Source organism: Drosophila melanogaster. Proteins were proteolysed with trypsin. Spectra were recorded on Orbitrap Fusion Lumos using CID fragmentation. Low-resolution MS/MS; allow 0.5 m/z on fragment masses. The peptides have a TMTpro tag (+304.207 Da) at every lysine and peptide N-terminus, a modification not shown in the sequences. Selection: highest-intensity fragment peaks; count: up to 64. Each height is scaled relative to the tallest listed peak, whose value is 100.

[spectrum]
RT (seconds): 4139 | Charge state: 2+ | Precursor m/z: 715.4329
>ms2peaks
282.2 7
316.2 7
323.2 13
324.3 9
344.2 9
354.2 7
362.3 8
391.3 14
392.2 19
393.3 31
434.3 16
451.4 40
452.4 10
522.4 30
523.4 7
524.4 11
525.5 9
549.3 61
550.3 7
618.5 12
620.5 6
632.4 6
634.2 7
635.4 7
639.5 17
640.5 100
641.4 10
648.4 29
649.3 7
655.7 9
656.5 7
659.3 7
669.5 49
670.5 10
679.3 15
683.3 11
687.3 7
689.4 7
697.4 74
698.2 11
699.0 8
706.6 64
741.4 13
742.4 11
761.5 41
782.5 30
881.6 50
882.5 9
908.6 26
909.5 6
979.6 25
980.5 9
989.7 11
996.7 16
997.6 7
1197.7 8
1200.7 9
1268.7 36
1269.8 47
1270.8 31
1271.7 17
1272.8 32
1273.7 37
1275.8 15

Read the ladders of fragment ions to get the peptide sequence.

A neutral mass of 1428.851 Da follows from the precursor at m/z 715.4329 with charge 2+.

y series (read from the C-terminus; start 19.018, water plus a proton):
y1 451.4: +432.4 = K(+304.21)
y2 522.4: +71.0 = A
y3 669.5: +147.1 = F
y4 782.5: +113.0 = L/I
y5 881.6: +99.1 = V
y6 996.7: +115.1 = D
Beyond the last y ion, up to the whole peptide (MH+): 433.2 = E with the terminal +304.21

b series from the N-terminal end, starting value H+ (1.007):
b2 549.3: +548.3 = a gap, perhaps D + E, or F + P, or L/I + M, or M(+15.99) + P, after taking off the terminal +304.21
b3 648.4: +99.1 = V
b4 761.5: +113.1 = L/I
b5 908.6: +147.1 = F
b6 979.6: +71.0 = A
MH+ less water exceeds the last b ion by 432.2, corresponding to K(+304.21)

Match = EDVLFAK, mass (calc.) = 1428.847 Da. The masses do not tell L from I, so that choice is not read from the ladders.

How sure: 99%
Peak identities: 451.4 [y1], 522.4 [y2], 669.5 [y3], 782.5 [y4], 881.6 [y5], 996.7 [y6], 549.3 [b2], 648.4 [b3], 761.5 [b4], 908.6 [b5], 979.6 [b6], 620.5 [a3], 434.3 [b1 or y1-NH3], 706.6 [prec-H2O^2], 452.4 [y1 M+1], 523.4 [y2 M+1], 550.3 [b2 M+1], 649.3 [b3 M+1], 670.5 [y3 M+1], 882.5 [y5 M+1], 909.5 [b5 M+1], 980.5 [b6 M+1], 997.6 [y6 M+1]